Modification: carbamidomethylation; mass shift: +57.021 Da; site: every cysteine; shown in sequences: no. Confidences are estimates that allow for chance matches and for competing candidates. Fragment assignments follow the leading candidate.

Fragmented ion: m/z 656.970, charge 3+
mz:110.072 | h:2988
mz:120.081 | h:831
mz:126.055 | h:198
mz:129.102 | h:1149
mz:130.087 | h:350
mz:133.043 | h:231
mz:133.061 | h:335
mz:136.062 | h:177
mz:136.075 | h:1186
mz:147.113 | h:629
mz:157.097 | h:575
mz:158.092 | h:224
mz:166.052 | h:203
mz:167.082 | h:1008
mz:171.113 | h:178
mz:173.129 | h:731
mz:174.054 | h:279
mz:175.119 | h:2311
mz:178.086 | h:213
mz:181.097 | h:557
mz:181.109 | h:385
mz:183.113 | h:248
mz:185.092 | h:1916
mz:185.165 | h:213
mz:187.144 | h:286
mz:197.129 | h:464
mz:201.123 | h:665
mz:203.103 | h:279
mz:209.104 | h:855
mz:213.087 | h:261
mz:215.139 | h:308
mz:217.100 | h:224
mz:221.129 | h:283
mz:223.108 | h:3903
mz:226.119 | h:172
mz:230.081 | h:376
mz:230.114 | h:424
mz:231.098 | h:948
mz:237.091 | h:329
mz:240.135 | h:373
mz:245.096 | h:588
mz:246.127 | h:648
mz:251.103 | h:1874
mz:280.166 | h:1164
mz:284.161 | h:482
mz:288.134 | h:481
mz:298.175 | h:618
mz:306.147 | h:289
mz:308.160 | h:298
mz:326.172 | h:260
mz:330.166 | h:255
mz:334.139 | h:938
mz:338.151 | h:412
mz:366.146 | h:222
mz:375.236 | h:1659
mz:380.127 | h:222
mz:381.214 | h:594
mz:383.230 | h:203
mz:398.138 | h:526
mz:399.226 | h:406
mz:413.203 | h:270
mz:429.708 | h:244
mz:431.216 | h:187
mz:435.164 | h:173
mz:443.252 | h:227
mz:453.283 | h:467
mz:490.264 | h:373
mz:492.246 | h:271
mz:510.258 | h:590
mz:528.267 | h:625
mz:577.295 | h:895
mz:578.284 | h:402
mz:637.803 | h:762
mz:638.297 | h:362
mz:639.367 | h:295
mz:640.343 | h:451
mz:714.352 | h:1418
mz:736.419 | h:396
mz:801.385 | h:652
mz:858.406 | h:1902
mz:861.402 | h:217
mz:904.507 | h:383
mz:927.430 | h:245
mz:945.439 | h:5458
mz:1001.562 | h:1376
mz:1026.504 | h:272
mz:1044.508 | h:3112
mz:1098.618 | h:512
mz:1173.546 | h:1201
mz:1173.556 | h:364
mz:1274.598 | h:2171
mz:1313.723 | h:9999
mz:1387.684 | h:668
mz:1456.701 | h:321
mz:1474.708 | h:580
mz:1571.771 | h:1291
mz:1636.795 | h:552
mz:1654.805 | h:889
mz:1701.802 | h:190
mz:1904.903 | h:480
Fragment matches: [(945.439, "y9"), (223.108, "a2"), (1044.508, "y10"), (110.072, "Imm-H"), (175.119, "y1"), (1274.598, "y12"), (185.092, "internal-PS"), (858.406, "y8"), (251.103, "b2"), (375.236, "y3"), (714.352, "y6"), (1571.771, "y15"), (1173.546, "y11"), (136.075, "Imm-Y"), (280.166, "internal-PSI-H2O"), (167.082, "internal-PS-H2O"), (231.098, "internal-TE"), (334.139, "b3-CH4SO"), (577.295, "y5"), (1654.805, "y16-CH4SO"), (637.803, "y12++"), (173.129, "internal-SI-CO"), (1387.684, "y13"), (201.123, "internal-SI"), (801.385, "y7"), (528.267, "internal-PSITE"), (298.175, "internal-PSI"), (245.096, "internal-M[Oxidation]P"), (1474.708, "y14"), (157.097, "internal-PS-CO"), (398.138, "b3"), (197.129, "internal-IT-H2O"), (399.226, "internal-PSIT"), (490.264, "y4"), (1456.701, "y14-H2O"), (215.139, "internal-IT"), (187.144, "internal-IT-CO"), (203.103, "internal-TE-CO"), (1026.504, "y10-H2O"), (213.087, "internal-TE-H2O"), (330.166, "internal-TEV"), (183.113, "internal-SI-H2O"), (927.430, "y9-H2O"), (429.708, "y8++"), (443.252, "internal-ITEV"), (158.092, "y1-NH3"), (217.100, "internal-M[Oxidation]P-CO"), (380.127, "b3-H2O"), (861.402, "b8-CH4SO"), (431.216, "internal-SITE")]
Likeliest peptide: SYM[Oxidation]PSITEVSGSHSDSLR, probability 99%
Mods: oxidation on M3; Monoisotopic mass: 1967.8895 Da; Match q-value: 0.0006; Residues whose order the peaks leave open: S1-Y2, S16-L17

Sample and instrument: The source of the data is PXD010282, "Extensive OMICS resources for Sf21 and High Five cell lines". Organisms in this study: Spodoptera frugiperda and Trichoplusia ni. Experimental condition: strain: Sf21; material: cells; extract: tryptic peptides, high pH reversed-phase prefractionated; method: MaxQuant Andromeda peak list, HCD FTMS. Cleaved with trypsin. The peak lists were processed by MaxQuant, which moves fragments of known charge to their 1+ m/z.